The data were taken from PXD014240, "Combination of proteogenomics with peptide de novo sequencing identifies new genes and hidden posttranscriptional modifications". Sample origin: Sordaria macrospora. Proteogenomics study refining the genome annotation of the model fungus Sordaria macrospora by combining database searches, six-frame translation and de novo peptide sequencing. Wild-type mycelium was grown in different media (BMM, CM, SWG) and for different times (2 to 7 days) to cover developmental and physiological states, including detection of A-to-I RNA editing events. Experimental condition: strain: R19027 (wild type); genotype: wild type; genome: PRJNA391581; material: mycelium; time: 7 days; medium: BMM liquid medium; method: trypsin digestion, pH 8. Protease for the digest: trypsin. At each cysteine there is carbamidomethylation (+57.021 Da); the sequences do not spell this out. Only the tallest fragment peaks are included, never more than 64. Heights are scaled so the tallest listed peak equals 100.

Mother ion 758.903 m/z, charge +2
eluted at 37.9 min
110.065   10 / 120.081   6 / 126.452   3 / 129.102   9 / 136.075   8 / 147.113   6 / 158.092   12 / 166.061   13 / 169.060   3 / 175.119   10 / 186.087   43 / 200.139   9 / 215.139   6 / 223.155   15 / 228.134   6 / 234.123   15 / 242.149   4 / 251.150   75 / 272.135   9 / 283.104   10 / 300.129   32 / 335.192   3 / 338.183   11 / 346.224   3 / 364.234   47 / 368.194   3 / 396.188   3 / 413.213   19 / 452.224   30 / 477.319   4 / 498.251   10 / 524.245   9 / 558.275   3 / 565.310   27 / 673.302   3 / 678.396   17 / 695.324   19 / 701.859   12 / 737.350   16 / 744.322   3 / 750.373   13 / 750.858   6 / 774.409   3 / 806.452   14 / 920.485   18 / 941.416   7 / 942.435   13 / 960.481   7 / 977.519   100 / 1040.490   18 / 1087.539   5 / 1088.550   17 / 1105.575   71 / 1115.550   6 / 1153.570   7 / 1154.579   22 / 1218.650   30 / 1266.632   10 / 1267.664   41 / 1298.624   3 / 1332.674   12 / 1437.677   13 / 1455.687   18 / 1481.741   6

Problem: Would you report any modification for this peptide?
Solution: No, none.

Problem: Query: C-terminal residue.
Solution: K = lysine.

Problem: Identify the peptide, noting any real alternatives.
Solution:
* LHLIVNEAEYTSK [99%]

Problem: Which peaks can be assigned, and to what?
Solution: 251.150 = b(2) | 364.234 = b(3) | 1040.490 = y(9) | 223.155 = a(2) | 1266.632 = b(11)-NH3 | 498.251 = y(4) | 129.102 = y(1)-H2O | 136.075 = immonium Y | 1153.570 = y(10) | 941.416 = y(8) | 147.113 = y(1) | 477.319 = b(4) | 335.192 = y(3) | 346.224 = b(3)-H2O
Probable second peptide in the scan: NANLQGNQIINYR, 2+, precursor 759.39. Ions: 175.119 = y(1) | 186.087 = b(2) | 300.129 = b(3) | 338.183 = y(2) | 413.213 = b(4) | 452.224 = y(3) | 565.310 = y(4) | 678.396 = y(5) | 806.452 = y(6) | 977.519 = y(8) | 1105.575 = y(9) | 1218.650 = y(10)